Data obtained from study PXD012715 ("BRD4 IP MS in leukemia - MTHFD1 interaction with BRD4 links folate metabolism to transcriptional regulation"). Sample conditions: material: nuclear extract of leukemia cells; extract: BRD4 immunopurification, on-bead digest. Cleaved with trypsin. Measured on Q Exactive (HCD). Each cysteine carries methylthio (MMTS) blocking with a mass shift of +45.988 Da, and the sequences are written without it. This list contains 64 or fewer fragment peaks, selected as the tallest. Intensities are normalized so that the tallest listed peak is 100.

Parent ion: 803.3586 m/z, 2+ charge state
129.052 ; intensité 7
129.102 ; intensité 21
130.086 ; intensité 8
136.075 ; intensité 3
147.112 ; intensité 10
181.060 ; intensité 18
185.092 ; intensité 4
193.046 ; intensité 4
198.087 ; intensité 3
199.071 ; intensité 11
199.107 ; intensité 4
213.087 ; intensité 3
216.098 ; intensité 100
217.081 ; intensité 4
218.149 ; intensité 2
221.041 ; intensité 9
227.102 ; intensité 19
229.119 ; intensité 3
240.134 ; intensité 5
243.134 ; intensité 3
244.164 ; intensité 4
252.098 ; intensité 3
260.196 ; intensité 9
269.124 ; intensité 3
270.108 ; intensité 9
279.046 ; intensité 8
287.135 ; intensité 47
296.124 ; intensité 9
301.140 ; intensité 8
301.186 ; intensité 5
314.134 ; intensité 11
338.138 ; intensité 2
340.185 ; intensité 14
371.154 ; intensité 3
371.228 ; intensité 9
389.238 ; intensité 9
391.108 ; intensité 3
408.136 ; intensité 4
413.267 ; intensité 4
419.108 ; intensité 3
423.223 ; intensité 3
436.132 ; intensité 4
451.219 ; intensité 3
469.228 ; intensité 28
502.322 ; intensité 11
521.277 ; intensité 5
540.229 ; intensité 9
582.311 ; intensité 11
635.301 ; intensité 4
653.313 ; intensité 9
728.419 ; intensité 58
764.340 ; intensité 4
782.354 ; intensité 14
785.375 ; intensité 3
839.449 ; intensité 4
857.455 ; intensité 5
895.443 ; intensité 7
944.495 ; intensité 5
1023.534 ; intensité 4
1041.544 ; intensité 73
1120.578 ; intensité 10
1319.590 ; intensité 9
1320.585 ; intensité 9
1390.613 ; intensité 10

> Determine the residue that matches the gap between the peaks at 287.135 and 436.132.
The gap amounts to 148.997; the matching residue is cysteine (C) with methylthio (MMTS) blocking at residue mass 148.997.

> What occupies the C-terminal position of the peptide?
Residue: lysine (K).

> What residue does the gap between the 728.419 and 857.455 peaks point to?
Peak-to-peak difference 129.036; matches glutamate (E), residue mass 129.043.

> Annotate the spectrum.
m/z 129.102: y1-H2O
m/z 130.086: y1-NH3
m/z 147.112: y1
m/z 185.092: int(PS)
m/z 193.046: int(AC-CO)
m/z 198.087: b2-H2O
m/z 199.071: b2-NH3
m/z 199.107: int(EP-CO)
m/z 216.098: b2
m/z 217.081: int(SE)
m/z 221.041: int(AC)
m/z 227.102: int(EP)
m/z 243.134: int(EI)
m/z 260.196: y2
m/z 269.124: b3-H2O
m/z 270.108: b3-NH3
m/z 279.046: int(CE)
m/z 287.135: b3
m/z 296.124: int(EPS-H2O)
m/z 314.134: int(EPS)
m/z 340.185: int(PEI)
m/z 371.228: y3-H2O
m/z 389.238: y3
m/z 408.136: a4
m/z 419.108: b4-NH3
m/z 436.132: b4
m/z 469.228: int(EPEI)
m/z 502.322: y4
m/z 521.277: y9^2
m/z 540.229: int(PSEPE)
m/z 582.311: int(PEIEI)
m/z 653.313: int(PSEPEI)
m/z 728.419: y6
m/z 839.449: y7-H2O
m/z 857.455: y7
m/z 944.495: y8
m/z 1023.534: y9-H2O
m/z 1041.544: y9
m/z 1319.590: y11
m/z 1320.585: y11 M+1
m/z 1390.613: y12

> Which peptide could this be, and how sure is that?
#1 SQACEPSEPEIEIK 0.99

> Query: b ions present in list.
b2, b3 and b4.

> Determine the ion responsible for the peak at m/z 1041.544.
For m/z 1041.544, the assignment is y9: the last 9 residues (PSEPEIEIK), charge 1+.